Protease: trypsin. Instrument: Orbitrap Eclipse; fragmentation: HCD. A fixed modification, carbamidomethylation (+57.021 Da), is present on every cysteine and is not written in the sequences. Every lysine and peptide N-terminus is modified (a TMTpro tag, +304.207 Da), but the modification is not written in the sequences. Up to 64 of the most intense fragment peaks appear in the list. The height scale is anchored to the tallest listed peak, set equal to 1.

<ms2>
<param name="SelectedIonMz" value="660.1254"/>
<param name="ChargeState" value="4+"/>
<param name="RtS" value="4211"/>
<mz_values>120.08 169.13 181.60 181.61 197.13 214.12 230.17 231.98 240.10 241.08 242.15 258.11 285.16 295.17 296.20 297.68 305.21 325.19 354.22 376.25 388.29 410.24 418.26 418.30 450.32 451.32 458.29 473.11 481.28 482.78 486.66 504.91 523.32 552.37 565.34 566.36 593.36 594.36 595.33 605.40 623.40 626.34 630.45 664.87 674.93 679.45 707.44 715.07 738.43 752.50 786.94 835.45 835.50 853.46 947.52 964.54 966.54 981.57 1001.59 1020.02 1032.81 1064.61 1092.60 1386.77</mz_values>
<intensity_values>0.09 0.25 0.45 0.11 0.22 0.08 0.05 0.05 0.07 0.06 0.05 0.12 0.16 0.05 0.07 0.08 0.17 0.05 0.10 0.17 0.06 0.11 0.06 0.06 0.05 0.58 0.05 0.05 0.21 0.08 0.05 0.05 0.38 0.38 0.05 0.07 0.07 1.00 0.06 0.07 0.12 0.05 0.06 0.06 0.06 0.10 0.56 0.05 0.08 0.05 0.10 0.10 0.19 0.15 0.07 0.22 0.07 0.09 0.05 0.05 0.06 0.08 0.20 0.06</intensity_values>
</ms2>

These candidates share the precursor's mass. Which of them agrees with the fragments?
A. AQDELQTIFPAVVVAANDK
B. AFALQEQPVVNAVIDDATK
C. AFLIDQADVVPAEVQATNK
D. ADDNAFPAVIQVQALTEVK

Best fit: B
Looking at matched b and y ions, we get 2 for A, 13 for B, 3 for C and 2 for D.

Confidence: 0.99
Peak assignments: y1 at 451.32, y2 at 552.37, y3 at 623.40, y4 at 738.43, y5 at 853.46, y6 at 966.54, b1 at 376.25, b2 at 523.32, b3 at 594.36, b4 at 707.44, b5 at 835.50, b6 at 964.54, b7 at 1092.60, y3-H2O at 605.40, y5-H2O at 835.45, b6-NH3 at 947.52, a3 at 566.36, a4 at 679.45, a7 at 1064.61, internal PV-CO at 169.13, internal PV at 197.13, internal VN at 214.12, internal QE-H2O at 240.10, internal LQ at 242.15, internal QE at 258.11, internal VNA at 285.16, internal PVV at 296.20, internal QPV at 325.19, internal PVVN at 410.24, internal PVVNA at 481.28, imm F at 120.08, cleaved tag at 305.21